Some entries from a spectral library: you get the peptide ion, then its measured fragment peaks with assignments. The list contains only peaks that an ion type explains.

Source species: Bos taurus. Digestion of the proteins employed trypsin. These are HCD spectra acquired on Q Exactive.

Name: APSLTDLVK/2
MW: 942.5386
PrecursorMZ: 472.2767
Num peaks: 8
141.103 34 a2+
147.112 100 y1+
169.097 39 b2+
246.181 49 y2+
436.759 100 y8++
575.332 39 y5+
688.426 24 y6+
775.460 74 y7+
ID confidence: 99%